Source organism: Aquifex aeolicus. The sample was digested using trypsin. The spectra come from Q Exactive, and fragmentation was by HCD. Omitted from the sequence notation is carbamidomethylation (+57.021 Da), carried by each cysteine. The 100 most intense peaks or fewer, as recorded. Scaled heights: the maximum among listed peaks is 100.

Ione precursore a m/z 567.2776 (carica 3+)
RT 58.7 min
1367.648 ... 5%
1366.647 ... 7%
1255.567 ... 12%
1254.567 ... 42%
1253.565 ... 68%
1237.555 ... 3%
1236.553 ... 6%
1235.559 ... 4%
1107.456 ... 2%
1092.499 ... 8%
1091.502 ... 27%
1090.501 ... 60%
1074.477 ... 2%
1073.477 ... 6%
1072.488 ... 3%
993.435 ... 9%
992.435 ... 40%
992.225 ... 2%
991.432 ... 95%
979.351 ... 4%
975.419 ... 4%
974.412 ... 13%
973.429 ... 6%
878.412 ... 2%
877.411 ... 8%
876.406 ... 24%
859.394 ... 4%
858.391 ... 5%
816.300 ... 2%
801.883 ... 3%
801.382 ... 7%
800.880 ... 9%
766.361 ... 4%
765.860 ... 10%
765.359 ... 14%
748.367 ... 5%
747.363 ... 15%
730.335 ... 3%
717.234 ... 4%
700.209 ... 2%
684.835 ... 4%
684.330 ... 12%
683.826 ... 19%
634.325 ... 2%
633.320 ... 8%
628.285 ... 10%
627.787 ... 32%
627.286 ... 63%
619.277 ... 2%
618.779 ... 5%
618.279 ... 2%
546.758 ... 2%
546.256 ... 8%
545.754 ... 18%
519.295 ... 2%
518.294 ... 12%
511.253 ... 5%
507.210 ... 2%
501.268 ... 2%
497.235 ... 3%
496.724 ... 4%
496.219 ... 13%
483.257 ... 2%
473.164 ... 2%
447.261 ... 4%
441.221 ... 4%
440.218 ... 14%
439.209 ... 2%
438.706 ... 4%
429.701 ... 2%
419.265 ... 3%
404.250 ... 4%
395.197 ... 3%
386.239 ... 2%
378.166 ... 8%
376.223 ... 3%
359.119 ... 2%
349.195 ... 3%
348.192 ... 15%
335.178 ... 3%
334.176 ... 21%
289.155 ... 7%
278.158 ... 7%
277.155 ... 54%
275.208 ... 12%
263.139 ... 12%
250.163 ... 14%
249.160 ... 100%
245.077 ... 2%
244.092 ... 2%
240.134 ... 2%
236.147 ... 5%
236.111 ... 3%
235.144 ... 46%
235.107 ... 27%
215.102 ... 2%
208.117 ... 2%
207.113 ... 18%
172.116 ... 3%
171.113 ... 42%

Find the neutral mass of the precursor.
Take the m/z, subtract 1.00728, multiply what remains by 3, and you get 1698.811 Da.

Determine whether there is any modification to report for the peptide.
No, there is none to report.

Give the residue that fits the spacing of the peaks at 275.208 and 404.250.
A difference of 129.042 is observed; it matches glutamate (E), residue mass 129.043.

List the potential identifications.
VAYIYVDENDNEKK
Estimated probability: 0.99

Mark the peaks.
b2 = 171.113; b2+i = 172.116; internal-AY-CO = 207.113; internal-AY-CO+i = 208.117; internal-VD = 215.102; internal-AY = 235.107; internal-YV-CO = 235.144; internal-AY+i = 236.111; internal-YV-CO+i = 236.147; internal-EN = 244.092; internal-DE = 245.077; internal-YI-CO = 249.160; internal-YI-CO+i = 250.163; internal-YV = 263.139; y2 = 275.208; internal-YI = 277.155; internal-YI+i = 278.158; b3 = 334.176; b3+i = 335.178; internal-AYI = 348.192; internal-AYI+i = 349.195; internal-DEN = 359.119; internal-IYV = 376.223; internal-YVD = 378.166; y3-H2O = 386.239; y3 = 404.250; a4 = 419.265; y7-H2O^2 = 429.701; y7^2 = 438.706; y7^2+i = 439.209; internal-YIY = 440.218; internal-YIY+i = 441.221; b4 = 447.261; internal-ENDN = 473.164; y8^2 = 496.219; y8^2+i = 496.724; y4-NH3 = 501.268; internal-YVDE = 507.210; internal-AYIY = 511.253; y4 = 518.294; y4+i = 519.295; y9^2 = 545.754; y9^2+i = 546.256; y9^2+2i = 546.758; y10-H2O^2 = 618.279; y10-NH3^2 = 618.779; y10-NH3^2+i = 619.277; y10^2 = 627.286; y10^2+i = 627.787; y10^2+2i = 628.285; y5 = 633.320; y5+i = 634.325; y11^2 = 683.826; y11^2+i = 684.330; y11^2+2i = 684.835; y6-NH3 = 730.335; y6 = 747.363; y6+i = 748.367; y12^2 = 765.359; y12^2+i = 765.860; y12^2+2i = 766.361; y13^2 = 800.880; y13^2+i = 801.382; y13^2+2i = 801.883; y7-H2O = 858.391; y7-H2O+i = 859.394; y7 = 876.406; y7+i = 877.411; y7+2i = 878.412; y8-H2O = 973.429; y8-NH3 = 974.412; y8-NH3+i = 975.419; y8 = 991.432; y8+i = 992.435; y8+2i = 993.435; y9-H2O = 1072.488; y9-NH3 = 1073.477; y9-NH3+i = 1074.477; y9 = 1090.501; y9+i = 1091.502; y9+2i = 1092.499; y10-H2O = 1235.559; y10-H2O+i = 1236.553; y10-H2O+2i = 1237.555; y10 = 1253.565; y10+i = 1254.567; y10+2i = 1255.567; y11 = 1366.647; y11+i = 1367.648

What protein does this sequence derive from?
Propionate--CoA ligase (acs, O67872), residues 97 to 110.

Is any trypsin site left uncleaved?
1 left uncut: after K13.

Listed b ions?
b2, b3 and b4.

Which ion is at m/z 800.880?
It is y13^2 at m/z 800.880: the last 13 residues (AYIYVDENDNEKK), charge 2+.